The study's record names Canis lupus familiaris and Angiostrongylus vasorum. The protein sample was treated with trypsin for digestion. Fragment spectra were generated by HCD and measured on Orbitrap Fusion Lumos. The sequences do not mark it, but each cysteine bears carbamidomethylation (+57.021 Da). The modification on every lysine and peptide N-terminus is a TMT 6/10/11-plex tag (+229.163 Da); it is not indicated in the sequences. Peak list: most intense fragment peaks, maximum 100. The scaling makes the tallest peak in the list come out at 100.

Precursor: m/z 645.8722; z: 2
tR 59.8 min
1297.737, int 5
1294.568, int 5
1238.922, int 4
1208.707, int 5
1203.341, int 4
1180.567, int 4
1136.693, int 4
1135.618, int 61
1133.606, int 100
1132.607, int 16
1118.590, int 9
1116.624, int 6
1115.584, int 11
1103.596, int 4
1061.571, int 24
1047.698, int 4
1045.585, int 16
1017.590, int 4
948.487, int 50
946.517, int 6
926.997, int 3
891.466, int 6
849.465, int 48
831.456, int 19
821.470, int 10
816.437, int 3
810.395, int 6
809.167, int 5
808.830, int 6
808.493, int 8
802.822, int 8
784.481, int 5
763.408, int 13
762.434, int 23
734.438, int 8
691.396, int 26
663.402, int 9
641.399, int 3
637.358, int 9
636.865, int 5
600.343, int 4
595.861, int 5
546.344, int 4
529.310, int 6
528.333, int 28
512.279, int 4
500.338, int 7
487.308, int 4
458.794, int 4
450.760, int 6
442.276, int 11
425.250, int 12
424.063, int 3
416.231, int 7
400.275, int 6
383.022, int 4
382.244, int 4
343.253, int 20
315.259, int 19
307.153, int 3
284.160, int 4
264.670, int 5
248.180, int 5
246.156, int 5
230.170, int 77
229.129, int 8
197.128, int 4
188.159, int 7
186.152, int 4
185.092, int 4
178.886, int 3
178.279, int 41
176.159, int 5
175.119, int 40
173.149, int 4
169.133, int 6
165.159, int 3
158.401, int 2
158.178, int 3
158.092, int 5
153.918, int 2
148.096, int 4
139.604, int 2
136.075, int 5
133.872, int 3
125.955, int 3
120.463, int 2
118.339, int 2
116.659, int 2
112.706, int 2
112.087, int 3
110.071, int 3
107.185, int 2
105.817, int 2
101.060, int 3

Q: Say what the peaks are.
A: {"y1 +R": 175.12, "y2 +A": 246.16, "y4 +PV": 442.28, "y5 +S": 529.31, "y6 +A": 600.34, "y7 +Y": 763.41, "y8 +Q": 891.47, "y9 +G": 948.49, "b1 +L": 343.25, "b2 +G": 400.28, "b3 +Q": 528.33, "b4 +Y": 691.40, "b5 +A": 762.43, "b6 +S": 849.47, "b7 +P": 946.52, "b8 +V": 1045.59, "b9 +A": 1116.62, "y1-NH3": 158.09, "y2-NH3": 229.13, "y4-NH3": 425.25, "y5-NH3": 512.28, "b6-H2O": 831.46, "a1": 315.26, "a3": 500.34, "a4": 663.40, "a5": 734.44, "a6": 821.47, "a8": 1017.59, "precursor-H2O++": 636.87, "precursor-NH3++": 637.36, "internal PV-CO": 169.13, "internal SP": 185.09, "internal PV": 197.13, "internal SPV": 284.16, "imm R-NH3": 112.09, "imm Y": 136.08, "cleaved tag": 230.17}

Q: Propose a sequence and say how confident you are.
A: {"LGQYASPVAR": 0.99}

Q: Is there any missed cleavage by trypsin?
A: Zero.